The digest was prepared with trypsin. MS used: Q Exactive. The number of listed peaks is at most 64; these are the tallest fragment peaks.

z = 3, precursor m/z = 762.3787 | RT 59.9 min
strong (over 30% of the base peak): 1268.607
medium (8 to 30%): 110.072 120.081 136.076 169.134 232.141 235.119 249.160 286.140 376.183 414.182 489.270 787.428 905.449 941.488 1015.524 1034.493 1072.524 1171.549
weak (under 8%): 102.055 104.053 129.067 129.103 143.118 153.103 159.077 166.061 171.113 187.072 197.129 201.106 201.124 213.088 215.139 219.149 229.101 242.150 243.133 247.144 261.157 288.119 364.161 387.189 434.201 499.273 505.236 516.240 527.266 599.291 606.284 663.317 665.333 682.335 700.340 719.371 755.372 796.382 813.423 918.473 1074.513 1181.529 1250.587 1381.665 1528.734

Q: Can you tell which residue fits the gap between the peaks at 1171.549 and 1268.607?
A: The gap amounts to 97.058; the matching residue is proline (P) at residue mass 97.053.

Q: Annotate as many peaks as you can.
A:
| m/z | ion |
|---|---|
| 102.055 | Imm-E |
| 110.072 | Imm-H |
| 120.081 | Imm-F |
| 129.067 | b2 |
| 143.118 | internal GL-CO |
| 159.077 | internal TG |
| 171.113 | internal GL |
| 187.072 | internal GE |
| 197.129 | internal LT-H2O |
| 215.139 | internal LT |
| 219.149 | internal VF-CO |
| 232.141 | y2 |
| 235.119 | internal PH |
| 242.150 | b3 |
| 243.133 | internal LE |
| 247.144 | internal VF |
| 286.140 | internal GEV |
| 288.119 | internal ETG |
| 364.161 | internal PHE |
| 387.189 | internal TGEV |
| 434.201 | y4 |
| 489.270 | internal EVFI |
| 505.236 | y5 |
| 606.284 | y6 |
| 682.335 | y12-H2O++ |
| 719.371 | y7 |
| 905.449 | y8 |
| 1034.493 | y9 |
| 1171.549 | y10 |
| 1250.587 | y11-H2O |
| 1268.607 | y11 |

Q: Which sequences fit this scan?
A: AGLETGEVFIPHEWLTASDGR
ID confidence: 99%
Lower-ranked matches: none found

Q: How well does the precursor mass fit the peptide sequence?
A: The expected m/z is 762.3781, making the error +0.8 ppm.

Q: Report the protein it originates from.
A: Uncharacterized protein (TPE_2316, S5ZWL6, Treponema pedis), residues 57 to 77.